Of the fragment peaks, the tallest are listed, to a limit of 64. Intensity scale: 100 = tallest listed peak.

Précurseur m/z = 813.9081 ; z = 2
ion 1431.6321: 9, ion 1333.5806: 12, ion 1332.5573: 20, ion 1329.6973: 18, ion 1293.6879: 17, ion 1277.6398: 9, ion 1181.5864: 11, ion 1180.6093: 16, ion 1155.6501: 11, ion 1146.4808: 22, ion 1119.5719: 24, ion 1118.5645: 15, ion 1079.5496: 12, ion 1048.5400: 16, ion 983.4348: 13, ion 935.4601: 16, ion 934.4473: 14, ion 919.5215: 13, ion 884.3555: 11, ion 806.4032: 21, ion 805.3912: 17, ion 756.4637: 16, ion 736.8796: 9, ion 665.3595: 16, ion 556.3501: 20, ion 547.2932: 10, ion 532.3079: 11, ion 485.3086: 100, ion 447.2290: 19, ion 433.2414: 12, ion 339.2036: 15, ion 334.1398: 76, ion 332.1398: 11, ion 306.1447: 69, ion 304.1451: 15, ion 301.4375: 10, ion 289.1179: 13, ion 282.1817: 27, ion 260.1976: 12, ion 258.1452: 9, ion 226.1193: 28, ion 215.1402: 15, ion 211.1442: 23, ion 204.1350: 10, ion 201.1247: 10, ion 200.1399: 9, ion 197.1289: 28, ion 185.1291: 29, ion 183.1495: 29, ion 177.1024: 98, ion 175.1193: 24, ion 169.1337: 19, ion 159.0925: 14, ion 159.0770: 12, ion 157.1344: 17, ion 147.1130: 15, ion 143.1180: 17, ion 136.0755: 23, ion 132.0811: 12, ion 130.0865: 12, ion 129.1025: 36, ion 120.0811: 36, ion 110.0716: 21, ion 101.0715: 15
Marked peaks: y1 (147.1130); y2 (260.1976); y4 (485.3086); y5 (556.3501); y7 (756.4637); y8 (919.5215); y9 (1079.5496); y10 (1180.6093); y11 (1293.6879); b2 (334.1398); b3 (447.2290); y1-H2O (129.1025); y1-NH3 (130.0865); a1 (177.1024); a2 (306.1447); int. LA-CO (157.1344); int. LA (185.1291); int. LT-H2O (197.1289); int. SL (201.1247); int. LT (215.1402); int. PQ (226.1193); int. LAP (282.1817); int. PQI (339.2036); Q immonium (101.0715); F immonium (120.0811); Y immonium (136.0755)
Call: (+57.02)-FELTC(+57.02)YSLAPQIK (0.20); alternatively FE(+57.02)LTC(+57.02)YSLAPQIK (0.15)
The site of the modification is ambiguous.

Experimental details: This one is from Equus caballus. Sample details: material: embryo (conceptus). Proteolysis: trypsin. Acquisition details: instrument Q Exactive HF, fragmentation HCD.